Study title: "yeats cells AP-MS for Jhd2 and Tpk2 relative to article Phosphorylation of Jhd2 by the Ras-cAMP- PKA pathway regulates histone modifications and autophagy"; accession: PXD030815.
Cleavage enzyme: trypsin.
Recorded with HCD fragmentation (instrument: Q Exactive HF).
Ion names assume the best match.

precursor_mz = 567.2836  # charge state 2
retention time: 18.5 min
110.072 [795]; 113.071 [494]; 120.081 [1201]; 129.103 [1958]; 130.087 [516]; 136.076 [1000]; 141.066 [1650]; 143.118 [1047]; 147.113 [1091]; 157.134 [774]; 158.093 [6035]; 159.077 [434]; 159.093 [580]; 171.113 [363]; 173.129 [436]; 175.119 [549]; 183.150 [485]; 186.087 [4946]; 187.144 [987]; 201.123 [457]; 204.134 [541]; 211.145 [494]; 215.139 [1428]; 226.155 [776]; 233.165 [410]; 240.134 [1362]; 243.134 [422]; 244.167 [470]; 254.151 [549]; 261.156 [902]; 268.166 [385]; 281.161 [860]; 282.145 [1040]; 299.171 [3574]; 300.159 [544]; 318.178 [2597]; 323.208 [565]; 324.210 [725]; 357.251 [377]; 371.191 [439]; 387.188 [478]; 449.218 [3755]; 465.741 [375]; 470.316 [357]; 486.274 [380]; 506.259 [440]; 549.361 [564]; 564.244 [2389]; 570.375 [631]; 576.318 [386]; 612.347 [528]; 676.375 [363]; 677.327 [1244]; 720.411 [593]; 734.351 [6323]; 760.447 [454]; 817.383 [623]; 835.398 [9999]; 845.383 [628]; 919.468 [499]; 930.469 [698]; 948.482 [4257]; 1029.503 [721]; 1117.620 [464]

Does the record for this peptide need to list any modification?
None to report.

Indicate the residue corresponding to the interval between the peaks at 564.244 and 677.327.
Spacing 113.083 -> leucine or isoleucine (L/I), residue mass 113.084.

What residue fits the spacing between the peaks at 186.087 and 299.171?
gap=113.084; residue=leucine or isoleucine (L/I); residue mass=113.084

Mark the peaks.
{"147.113": "y1", "204.134": "y2", "261.156": "y3", "318.178": "y4", "449.218": "y5", "564.244": "y6", "677.327": "y7", "734.351": "y8", "835.398": "y9", "948.482": "y10", "186.087": "b2", "299.171": "b3", "129.103": "y1-H2O", "130.087": "y1-NH3", "817.383": "y9-H2O", "930.469": "y10-H2O", "465.741": "y10-H2O++", "281.161": "b3-H2O", "282.145": "b3-NH3", "158.093": "a2", "141.066": "int. TG-H2O", "143.118": "int. GL-CO", "159.077": "int. TG", "171.113": "int. GL", "187.144": "int. LT-CO", "215.139": "int. LT", "387.188": "int. TGLD"}

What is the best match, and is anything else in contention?
NALTGLDMGGGK - 0.99

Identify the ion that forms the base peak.
m/z 835.398 is labelled y9, which refers to the last 9 residues (TGLDMGGGK), charge 1+.

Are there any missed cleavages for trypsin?
No missed sites.

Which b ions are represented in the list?
b2 and b3.